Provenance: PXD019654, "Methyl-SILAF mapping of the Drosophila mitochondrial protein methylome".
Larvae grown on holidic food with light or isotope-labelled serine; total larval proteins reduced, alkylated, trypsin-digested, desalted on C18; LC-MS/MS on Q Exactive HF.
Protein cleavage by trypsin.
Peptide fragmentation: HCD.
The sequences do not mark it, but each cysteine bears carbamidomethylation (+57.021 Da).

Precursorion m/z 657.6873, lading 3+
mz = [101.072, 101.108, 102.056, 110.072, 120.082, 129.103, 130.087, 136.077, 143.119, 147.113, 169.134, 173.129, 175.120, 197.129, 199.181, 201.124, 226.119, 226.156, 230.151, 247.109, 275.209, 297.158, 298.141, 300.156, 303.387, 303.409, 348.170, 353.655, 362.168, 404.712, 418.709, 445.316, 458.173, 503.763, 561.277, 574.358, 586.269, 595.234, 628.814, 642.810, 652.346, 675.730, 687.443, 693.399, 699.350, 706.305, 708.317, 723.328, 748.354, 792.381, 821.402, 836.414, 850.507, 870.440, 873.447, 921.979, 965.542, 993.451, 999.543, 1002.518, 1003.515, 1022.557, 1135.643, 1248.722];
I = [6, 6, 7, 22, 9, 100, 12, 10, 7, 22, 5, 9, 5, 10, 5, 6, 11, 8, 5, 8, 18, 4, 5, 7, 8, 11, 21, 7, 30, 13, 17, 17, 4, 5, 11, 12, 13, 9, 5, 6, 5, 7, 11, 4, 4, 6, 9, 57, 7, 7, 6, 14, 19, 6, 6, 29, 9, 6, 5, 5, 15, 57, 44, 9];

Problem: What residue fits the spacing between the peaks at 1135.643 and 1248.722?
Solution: Peak-to-peak difference 113.079; matches leucine or isoleucine (L/I), residue mass 113.084.

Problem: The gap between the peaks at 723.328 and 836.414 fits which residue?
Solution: Observed 113.086, residue mass 113.084, matched to leucine or isoleucine (L/I).

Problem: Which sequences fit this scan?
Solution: KPEACHLLGDYLEGIKK, probability 0.99

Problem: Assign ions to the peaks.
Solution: {"101.108": "a1", "102.056": "imm(E)", "110.072": "imm(H)", "129.103": "y1-H2O", "130.087": "y1-NH3", "136.077": "imm(Y)", "147.113": "y1", "226.156": "b2", "275.209": "y2", "298.141": "PEA internal", "300.156": "LEG internal", "353.655": "b6-NH3++", "362.168": "b6++", "418.709": "b7++", "445.316": "y4", "458.173": "PEAC internal", "503.763": "b9++", "561.277": "b10++", "574.358": "y5", "586.269": "b5", "595.234": "PEACH internal", "642.810": "b11++", "687.443": "y6", "693.399": "y12++", "699.350": "b12++", "706.305": "b6-NH3", "708.317": "PEACHL internal", "723.328": "b6", "792.381": "b14++", "836.414": "b7", "850.507": "y7", "873.447": "y15++", "921.979": "y16++", "965.542": "y8", "1022.557": "y9", "1135.643": "y10", "1248.722": "y11"}

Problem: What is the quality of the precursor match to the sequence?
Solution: Referenced to the computed m/z of 657.6838, the error is +5.3 ppm.

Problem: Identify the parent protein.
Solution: Cytochrome c oxidase assembly factor 7 homolog (Coa7, Q9W5N0), residues 31 to 47.